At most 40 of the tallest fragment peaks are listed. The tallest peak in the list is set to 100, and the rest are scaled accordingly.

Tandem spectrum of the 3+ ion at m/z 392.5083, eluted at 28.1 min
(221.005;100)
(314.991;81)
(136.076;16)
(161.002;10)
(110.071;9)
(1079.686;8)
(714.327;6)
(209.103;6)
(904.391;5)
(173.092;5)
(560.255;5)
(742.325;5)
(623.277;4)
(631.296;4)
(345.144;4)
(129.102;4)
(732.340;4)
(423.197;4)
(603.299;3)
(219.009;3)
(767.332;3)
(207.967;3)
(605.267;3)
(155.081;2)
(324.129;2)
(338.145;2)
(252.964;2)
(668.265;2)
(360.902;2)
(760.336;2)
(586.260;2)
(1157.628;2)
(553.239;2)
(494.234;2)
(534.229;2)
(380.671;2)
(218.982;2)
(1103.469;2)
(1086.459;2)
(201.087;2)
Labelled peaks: 345.144: y2 | 553.239: y4 | 668.265: y5 | 767.332: y6 | 904.391: y7 | 201.087: b2 | 623.277: b6 | 1086.459: y9-H2O | 605.267: b6-H2O | 173.092: a2 | 110.071: imm. H | 136.076: imm. Y
Peptide: AEAHVDAHYY, probability 95%
Mods: none
Chemical formula: C53H70N14O17
Calculated monoisotopic mass: 1174.5043 Da
Error: -1.1 ppm
Matched intensity: 17%
Protein match: Adenosine kinase (ADK, P55263)
Neutral mass: 1174.503 Da
Order not fixed by the main ion series: A1-E2, A7-H8

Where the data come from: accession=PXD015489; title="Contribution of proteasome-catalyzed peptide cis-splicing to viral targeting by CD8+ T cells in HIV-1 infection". organism=Homo sapiens. No protease was used to prepare these peptides. Acquisition instrument: Orbitrap Fusion Lumos.